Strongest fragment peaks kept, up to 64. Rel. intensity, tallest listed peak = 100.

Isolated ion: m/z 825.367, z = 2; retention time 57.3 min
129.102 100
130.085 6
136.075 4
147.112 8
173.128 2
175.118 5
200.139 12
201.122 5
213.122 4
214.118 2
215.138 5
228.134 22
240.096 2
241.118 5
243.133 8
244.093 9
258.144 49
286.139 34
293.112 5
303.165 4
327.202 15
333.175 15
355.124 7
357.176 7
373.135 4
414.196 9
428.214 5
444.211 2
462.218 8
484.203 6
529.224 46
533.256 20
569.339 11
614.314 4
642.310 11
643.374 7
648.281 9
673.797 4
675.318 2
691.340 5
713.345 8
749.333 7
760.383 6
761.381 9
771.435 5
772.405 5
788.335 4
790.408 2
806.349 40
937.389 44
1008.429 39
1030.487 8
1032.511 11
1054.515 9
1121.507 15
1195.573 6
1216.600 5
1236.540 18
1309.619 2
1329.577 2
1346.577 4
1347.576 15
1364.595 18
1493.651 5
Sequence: (cam)-VEQDLAMGTDAEGEK, probability 0.80
Measured neutral mass: 1648.719 Da
Interpreted peaks: 147.112 is y(1) +K; 333.175 is y(3) +GE; 462.218 is y(4) +E; 533.256 is y(5) +A; 648.281 is y(6) +D; 749.333 is y(7) +T; 806.349 is y(8) +G; 937.389 is y(9) +M; 1008.429 is y(10) +A; 1121.507 is y(11) +L; 1236.540 is y(12) +D; 1364.595 is y(13) +Q; 1493.651 is y(14) +E; 286.139 is b(2) +(cam)-VE; 414.196 is b(3) +Q; 529.224 is b(4) +D; 642.310 is b(5) +L; 713.345 is b(6) +A; 130.085 is y(1)-NH3; 444.211 is y(4)-H2O; 788.335 is y(8)-H2O; 1346.577 is y(13)-H2O; 1347.576 is y(13)-NH3; 673.797 is y(13)-H2O²⁺; 129.102 is a(1); 258.144 is a(2); 614.314 is a(5); 244.093 is QD internal; 355.124 is EQD-H2O internal; 357.176 is QDL internal; 373.135 is EQD internal; 428.214 is QDLA internal

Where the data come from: The sample was sourced from Mus musculus. Experimental condition: genotype: wild type. The peptides result from digestion with trypsin. Precursors were fragmented using HCD; instrument: Q Exactive Plus.